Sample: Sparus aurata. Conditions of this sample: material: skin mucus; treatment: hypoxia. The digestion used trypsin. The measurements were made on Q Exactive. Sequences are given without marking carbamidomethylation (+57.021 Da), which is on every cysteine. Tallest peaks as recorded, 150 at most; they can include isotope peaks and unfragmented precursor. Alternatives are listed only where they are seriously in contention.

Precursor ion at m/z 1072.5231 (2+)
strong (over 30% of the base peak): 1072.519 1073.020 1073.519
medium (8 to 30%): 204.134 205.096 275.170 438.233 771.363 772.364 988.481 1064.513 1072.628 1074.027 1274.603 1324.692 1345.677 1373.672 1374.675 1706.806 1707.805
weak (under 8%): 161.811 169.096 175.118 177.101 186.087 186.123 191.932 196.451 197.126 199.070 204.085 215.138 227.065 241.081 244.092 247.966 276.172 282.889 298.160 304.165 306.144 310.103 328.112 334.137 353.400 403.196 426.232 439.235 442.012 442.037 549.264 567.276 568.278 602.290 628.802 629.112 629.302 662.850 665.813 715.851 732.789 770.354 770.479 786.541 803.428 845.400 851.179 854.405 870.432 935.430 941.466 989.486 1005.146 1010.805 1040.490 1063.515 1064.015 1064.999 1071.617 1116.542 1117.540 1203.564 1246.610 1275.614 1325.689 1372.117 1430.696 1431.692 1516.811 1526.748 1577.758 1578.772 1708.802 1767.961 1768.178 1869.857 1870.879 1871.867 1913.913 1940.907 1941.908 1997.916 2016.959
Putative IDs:
1. FGVQADRVDQSAVGFEYAGK | firm, 99%
Chemical formula: C95H142N26O31; Cleavages seen: 14 of 19; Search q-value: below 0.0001; Source protein: Cortactin (CTTN, A0A671XRS5); Species: Sparus aurata; Precursor neutral mass: 2143.032 Da; Order not shown by the fragments: F1-G2, Q4-D6, R7-D9
Fragment ions: 177.101 = a2; 186.123 = y2-H2O; 204.134 = y2; 205.096 = b2; 244.092 = int. DQ; 275.170 = y3; 276.172 = y3+i; 304.165 = b3; 334.137 = int. GFE; 438.233 = y4; 439.235 = y4+i; 549.264 = y5-H2O; 567.276 = y5; 568.278 = y5+i; 602.290 = b11^2; 628.802 = b12-H2O^2; 629.302 = b12-H2O^2+i; 715.851 = b14^2; 771.363 = y7; 772.364 = y7+i; 845.400 = b16-NH3^2; 870.432 = y8; 935.430 = b17^2; 941.466 = y9; 988.481 = b9; 989.486 = b9+i; 1063.515 = p-H2O^2; 1064.015 = p-NH3^2; 1064.513 = p-NH3^2+i; 1072.519 = p^2; 1073.020 = p^2+i; 1073.519 = p^2+2i; 1074.027 = p^2+3i; 1116.542 = b10; 1117.540 = b10+i; 1203.564 = b11; 1246.610 = a12; 1274.603 = b12; 1275.614 = b12+i; 1345.677 = a13; 1373.672 = b13; 1374.675 = b13+i; 1430.696 = b14; 1431.692 = b14+i; 1526.748 = y14; 1577.758 = b15; 1578.772 = b15+i; 1706.806 = b16; 1707.805 = b16+i; 1708.802 = b16+2i; 1869.857 = b17; 1940.907 = b18; 1941.908 = b18+i; 1997.916 = b19